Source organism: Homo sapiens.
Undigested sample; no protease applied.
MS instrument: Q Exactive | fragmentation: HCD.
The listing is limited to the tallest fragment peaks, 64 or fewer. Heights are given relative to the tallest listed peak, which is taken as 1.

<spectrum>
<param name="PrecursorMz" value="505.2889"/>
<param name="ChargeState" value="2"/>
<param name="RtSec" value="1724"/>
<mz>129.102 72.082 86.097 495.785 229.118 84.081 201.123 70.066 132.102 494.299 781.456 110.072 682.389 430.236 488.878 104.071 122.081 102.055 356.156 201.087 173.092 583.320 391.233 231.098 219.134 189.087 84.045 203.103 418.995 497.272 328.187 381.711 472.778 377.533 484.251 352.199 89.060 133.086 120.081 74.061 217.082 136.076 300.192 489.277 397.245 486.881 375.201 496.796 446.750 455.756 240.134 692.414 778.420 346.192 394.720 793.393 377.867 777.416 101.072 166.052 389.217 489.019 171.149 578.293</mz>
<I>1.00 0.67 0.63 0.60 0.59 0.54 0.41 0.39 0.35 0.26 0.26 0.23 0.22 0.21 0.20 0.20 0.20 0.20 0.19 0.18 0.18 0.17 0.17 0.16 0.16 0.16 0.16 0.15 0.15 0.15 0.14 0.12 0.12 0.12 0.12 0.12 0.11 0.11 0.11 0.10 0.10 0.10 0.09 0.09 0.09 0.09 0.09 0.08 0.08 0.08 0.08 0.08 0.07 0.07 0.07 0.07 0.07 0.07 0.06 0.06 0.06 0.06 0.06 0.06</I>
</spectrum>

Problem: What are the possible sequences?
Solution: VEVVVKHEA (very strong)

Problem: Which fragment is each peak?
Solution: 72.08 [Imm-V], 84.05 [Imm-E-H2O], 84.08 [Imm-K-NH3], 102.06 [Imm-E], 110.07 [Imm-H], 201.09 [y2-H2O+], 201.12 [a2+], 229.12 [b2+], 300.19 [a3+], 328.19 [b3+], 356.16 [y3+], 391.23 [y7++], 446.75 [y8-H2O++], 455.76 [y8++], 484.25 [y4+], 583.32 [y5+], 682.39 [y6+], 781.46 [y7+]